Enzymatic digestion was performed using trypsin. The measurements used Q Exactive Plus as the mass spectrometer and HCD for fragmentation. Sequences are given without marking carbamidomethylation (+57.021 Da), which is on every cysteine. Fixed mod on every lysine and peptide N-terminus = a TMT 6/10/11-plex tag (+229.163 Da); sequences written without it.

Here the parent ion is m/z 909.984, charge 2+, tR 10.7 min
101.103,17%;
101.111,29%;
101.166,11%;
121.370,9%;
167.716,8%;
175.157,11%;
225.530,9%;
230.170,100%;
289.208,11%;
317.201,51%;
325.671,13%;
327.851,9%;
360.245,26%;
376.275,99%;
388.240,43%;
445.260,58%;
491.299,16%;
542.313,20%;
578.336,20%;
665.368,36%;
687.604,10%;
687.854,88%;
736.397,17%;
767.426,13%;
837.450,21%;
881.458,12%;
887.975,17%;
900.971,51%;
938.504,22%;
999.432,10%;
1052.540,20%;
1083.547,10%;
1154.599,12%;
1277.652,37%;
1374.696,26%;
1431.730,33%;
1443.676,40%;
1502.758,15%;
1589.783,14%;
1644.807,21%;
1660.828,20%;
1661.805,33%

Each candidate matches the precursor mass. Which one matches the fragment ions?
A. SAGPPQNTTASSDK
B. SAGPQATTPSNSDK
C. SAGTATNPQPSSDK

Answer: A

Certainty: firm, 99%
Identified fragments: tag ion at 230.170; a1 at 289.208; b1 at 317.201; a2 at 360.245; y1 at 376.275; b2 at 388.240; b3 at 445.260; y2 at 491.299; b4 at 542.313; y3 at 578.336; y4 at 665.368; y11++ at 687.854; y5 at 736.397; b6 at 767.426; y6 at 837.450; b7 at 881.458; prec-H2O++ at 900.971; y7 at 938.504; y8 at 1052.540; b9 at 1083.547; b10 at 1154.599; y10 at 1277.652; y11 at 1374.696; y12 at 1431.730; b13 at 1443.676; y13 at 1502.758